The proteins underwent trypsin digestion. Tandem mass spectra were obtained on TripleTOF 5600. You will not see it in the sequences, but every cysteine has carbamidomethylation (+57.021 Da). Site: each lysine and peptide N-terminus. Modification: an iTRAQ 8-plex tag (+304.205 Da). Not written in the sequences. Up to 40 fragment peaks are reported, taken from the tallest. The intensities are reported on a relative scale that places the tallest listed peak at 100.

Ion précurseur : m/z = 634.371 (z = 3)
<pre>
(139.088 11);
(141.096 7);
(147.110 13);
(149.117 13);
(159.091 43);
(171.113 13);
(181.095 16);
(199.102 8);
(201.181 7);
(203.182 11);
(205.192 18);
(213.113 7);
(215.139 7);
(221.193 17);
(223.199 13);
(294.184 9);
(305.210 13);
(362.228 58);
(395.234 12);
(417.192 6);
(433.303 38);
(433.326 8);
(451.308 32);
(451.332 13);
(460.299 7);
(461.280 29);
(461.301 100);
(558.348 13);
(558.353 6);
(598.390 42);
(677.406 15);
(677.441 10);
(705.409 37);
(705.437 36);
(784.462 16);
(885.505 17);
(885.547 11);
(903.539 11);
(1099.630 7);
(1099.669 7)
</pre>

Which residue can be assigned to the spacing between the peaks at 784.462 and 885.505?
Peak-to-peak difference 101.043; matches threonine (T), residue mass 101.048.

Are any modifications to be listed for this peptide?
No, none to report.

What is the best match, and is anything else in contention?
GVPFPTLTWFK (secure)

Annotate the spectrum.
immonium W = 159.09 | int(TL) = 215.14 | whole tag = 305.21 | b1 = 362.23 | a2 = 433.30 | b2 = 461.30 | b3 = 558.35 | y2 = 598.39 | b4 = 705.44 | y3 = 784.46 | y4 = 885.51 | b6 = 903.54 | y6 = 1099.63

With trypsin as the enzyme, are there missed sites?
None present.